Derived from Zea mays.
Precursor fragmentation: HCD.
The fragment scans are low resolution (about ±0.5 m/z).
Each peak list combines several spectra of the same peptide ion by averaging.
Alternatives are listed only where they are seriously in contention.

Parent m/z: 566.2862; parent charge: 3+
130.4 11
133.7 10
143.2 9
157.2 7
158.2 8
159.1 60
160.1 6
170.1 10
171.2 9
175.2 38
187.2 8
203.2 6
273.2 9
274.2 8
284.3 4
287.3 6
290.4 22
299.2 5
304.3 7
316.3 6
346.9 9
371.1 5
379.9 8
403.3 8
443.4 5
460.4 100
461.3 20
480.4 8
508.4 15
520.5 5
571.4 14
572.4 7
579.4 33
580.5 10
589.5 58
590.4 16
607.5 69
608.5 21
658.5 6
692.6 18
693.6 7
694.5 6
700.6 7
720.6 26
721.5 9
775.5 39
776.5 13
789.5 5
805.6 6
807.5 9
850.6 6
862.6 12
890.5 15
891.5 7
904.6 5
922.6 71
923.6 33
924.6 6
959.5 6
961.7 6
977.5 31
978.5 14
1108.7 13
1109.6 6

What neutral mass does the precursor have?
The calculation (m/z − 1.00728) × 3 returns 1695.837 Da.

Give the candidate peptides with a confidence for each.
{"FRGFVISDWEGIDR": "near certain, 99%"}

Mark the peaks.
157.2 = y1-H2O+, 158.2 = y1-NH3+, 159.1 = imm(W), 175.2 = y1+, 273.2 = y2-NH3+, 287.3 = b2-NH3+, 290.4 = y2+, 304.3 = b2+, 403.3 = y3+, 443.4 = y4-NH3+, 460.4 = y4+, 461.3 = y4+ isotope, 508.4 = b4+, 571.4 = y5-H2O+, 579.4 = a5+, 589.5 = y5+, 607.5 = b5+, 608.5 = b5+ isotope, 692.6 = a6+, 720.6 = b6+, 721.5 = b6+ isotope, 775.5 = y6+, 776.5 = y6+ isotope, 789.5 = b7-H2O+, 807.5 = b7+, 890.5 = y7+, 891.5 = y7+ isotope, 904.6 = b8-H2O+, 922.6 = b8+, 923.6 = b8+ isotope, 959.5 = y8-H2O+, 977.5 = y8+, 978.5 = y8+ isotope, 1108.7 = b9+, 1109.6 = b9+ isotope